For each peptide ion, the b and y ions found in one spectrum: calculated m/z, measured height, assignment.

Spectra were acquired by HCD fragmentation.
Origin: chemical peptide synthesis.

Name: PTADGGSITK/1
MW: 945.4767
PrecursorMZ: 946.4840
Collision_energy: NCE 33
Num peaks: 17
147.113 50 y1
199.108 120 b2
248.160 320 y2
270.145 160 b3
361.245 120 y3
385.172 639 b4
442.193 80 b5
448.277 330 y4
499.215 120 b6
505.298 240 y5
562.320 999 y6
586.247 519 b7
677.346 450 y7
699.331 260 b8
748.384 310 y8
800.378 190 b9
849.431 220 y9

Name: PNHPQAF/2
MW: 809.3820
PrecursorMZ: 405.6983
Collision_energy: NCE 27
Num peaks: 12
166.086 999 y1
212.103 60 b2
237.123 450 y2
287.640 999 b5 2+
323.159 470 b6 2+
349.162 849 b3
365.182 50 y3
446.215 90 b4
462.235 450 y4
574.273 629 b5
645.310 559 b6
713.337 160 y6

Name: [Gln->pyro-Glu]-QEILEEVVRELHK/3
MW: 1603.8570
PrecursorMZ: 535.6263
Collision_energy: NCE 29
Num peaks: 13
147.113 40 y1
241.082 80 b2
284.172 30 y2
341.703 20 y5 2+
354.166 200 b3
391.238 20 y6 2+
397.256 20 y3
440.772 60 y7 2+
467.250 50 b4
505.293 310 y8 2+
569.814 999 y9 2+
626.356 969 y10 2+
682.898 130 y11 2+

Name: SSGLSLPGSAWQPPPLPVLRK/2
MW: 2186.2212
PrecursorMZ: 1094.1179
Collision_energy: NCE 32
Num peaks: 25
147.113 10 y1
232.093 30 b3
303.214 20 y2
345.177 30 b4
432.209 50 b5
545.293 40 b6
612.419 80 y5
786.399 10 b9
821.975 260 y15 2+
857.436 10 b10
878.517 40 y16 2+
919.609 130 y8
922.033 10 y17 2+
1007.086 10 y19 2+
1016.661 999 y9
1043.516 20 b11
1144.720 110 y10
1171.574 50 b12
1330.799 110 y11
1401.837 40 y12
1488.869 30 y13
1545.890 50 y14
1642.943 529 y15
1756.027 10 y16
1843.059 30 y17

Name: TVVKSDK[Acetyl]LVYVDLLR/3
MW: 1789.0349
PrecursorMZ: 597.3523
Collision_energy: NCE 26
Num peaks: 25
175.119 30 y1
201.123 150 b2
288.203 20 y2
300.192 20 b3
389.727 80 y6 2+
400.729 170 b7 2+
401.287 80 y3
439.261 30 y7 2+
457.271 150 b8 2+
506.806 60 b9 2+
516.314 310 y4
588.337 20 b10 2+
615.382 440 y5
630.346 10 b6
745.932 30 y12 2+
778.446 999 y6
795.467 340 y13 2+
800.451 370 b7
845.001 10 y14 2+
877.514 300 y7
913.535 410 b8
990.598 30 y8
1012.604 170 b9
1175.667 20 b10
1362.763 20 y11

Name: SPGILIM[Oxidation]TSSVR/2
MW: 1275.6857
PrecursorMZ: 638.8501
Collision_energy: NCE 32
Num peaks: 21
175.119 150 y1
185.092 250 b2
242.114 999 b3
274.187 20 y2
355.198 360 b4
361.219 70 y3
405.213 30 y7 2+
448.251 100 y4
461.755 20 y8 2+
468.282 210 b5
518.297 10 y9 2+
549.299 250 y5
581.366 50 b6
595.334 270 y11 2+
696.334 470 y6
728.401 30 b7
809.419 599 y7
922.503 899 y8
1035.587 90 y9
1092.608 270 y10
1102.581 10 b11

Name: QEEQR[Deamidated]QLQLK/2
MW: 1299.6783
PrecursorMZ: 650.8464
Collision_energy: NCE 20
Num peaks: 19
147.113 819 y1
258.108 529 b2
260.197 999 y2
387.151 200 b3
388.255 929 y3
457.775 240 y7 2+
501.340 779 y4
515.210 120 b4
522.296 180 y8 2+
577.794 30 b9 2+
586.817 50 y9 2+
672.295 180 b5
786.483 440 y6
800.353 50 b6
913.437 140 b7
914.542 230 y7
1041.496 190 b8
1043.584 609 y8
1154.580 170 b9

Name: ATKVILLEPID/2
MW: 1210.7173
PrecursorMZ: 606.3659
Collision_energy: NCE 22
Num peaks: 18
134.045 20 y1
173.092 10 b2
247.129 110 y2
301.187 20 b3
344.182 999 y3
400.255 70 b4
434.779 50 b8 2+
473.224 529 y4
483.305 340 b9 2+
513.340 240 b5
539.847 100 b10 2+
586.308 60 y5
626.424 200 b6
699.392 140 y6
739.508 649 b7
812.476 20 y7
868.550 719 b8
965.603 30 b9

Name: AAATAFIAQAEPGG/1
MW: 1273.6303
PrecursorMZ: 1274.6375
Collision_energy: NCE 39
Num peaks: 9
133.061 152 y2
143.081 372 b2
214.119 457 b3
230.114 728 y3
315.166 999 b4
386.203 830 b5
533.272 542 b6
646.356 152 b7
717.393 51 b8